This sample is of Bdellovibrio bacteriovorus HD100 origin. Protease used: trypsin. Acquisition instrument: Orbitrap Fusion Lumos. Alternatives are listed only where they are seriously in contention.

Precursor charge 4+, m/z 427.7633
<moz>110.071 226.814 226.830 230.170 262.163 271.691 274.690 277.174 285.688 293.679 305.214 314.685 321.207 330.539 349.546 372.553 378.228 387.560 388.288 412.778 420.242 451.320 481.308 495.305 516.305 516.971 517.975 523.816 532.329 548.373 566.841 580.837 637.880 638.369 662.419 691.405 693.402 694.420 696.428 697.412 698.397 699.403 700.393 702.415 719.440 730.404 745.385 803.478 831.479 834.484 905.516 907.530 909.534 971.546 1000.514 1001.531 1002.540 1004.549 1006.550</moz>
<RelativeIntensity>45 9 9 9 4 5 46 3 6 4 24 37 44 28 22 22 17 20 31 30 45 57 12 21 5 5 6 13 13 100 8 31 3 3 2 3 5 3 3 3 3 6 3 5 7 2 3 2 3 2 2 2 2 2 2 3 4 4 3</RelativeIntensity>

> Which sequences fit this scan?
[TMTpro]-DK[TMTpro]HGNPK[TMTpro] [98%]

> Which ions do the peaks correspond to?
Imm-H (110.071); y2^2 (274.690); tag ion (305.214); b3^3 (330.539); b4^3 (349.546); b5^3 (387.560); b1 (420.242); y1 (451.320); b3^2 (495.305); b4^2 (523.816); y2 (548.373); b5^2 (580.837); y3 (662.419); y4-17 (702.415); y4 (719.440)

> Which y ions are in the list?
y1, y2, y3 and y4.

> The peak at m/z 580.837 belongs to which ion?
Ion: b5^2. m/z: 580.837. Corresponds to the first 5 residues (DKHGN), charge 2+.

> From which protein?
Electron transfer flavoprotein-ubiquinone oxidoreductase (etf-QO, Q6MPB3), residues 182 to 188.